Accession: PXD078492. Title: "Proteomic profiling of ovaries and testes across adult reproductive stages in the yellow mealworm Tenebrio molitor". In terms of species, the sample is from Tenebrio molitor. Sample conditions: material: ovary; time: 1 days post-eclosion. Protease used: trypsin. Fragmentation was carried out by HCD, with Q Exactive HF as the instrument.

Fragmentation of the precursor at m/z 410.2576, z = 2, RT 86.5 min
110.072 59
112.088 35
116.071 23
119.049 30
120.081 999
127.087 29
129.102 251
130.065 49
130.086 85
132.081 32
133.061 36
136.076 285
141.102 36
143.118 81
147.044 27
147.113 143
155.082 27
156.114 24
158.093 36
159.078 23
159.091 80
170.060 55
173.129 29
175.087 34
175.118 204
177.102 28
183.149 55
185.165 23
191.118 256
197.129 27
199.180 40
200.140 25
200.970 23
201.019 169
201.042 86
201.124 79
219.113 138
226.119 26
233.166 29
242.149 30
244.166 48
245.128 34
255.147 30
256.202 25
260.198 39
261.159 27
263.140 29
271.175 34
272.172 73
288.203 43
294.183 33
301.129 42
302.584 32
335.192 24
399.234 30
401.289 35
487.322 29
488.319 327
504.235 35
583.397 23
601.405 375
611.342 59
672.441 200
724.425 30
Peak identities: 112.088: imm. R-NH3, 120.081: imm. F, 158.093: y1-NH3, 173.129: int IS-CO, 175.118: y1, 191.118: a2, 201.124: int IS, 219.113: b2, 271.175: y2-NH3, 288.203: y2, 401.289: y3, 488.319: y4, 583.397: y5-H2O, 601.405: y5, 672.441: y6
Assignment: FAISLIR
Estimated probability: 0.98
PTMs: none; Chemical formula: C39H66N10O9; Calculated monoisotopic mass: 818.5014 Da; Precursor error: -0.9 ppm; Share of listed intensity explained: 52%; Cleavages seen: 6 of 6; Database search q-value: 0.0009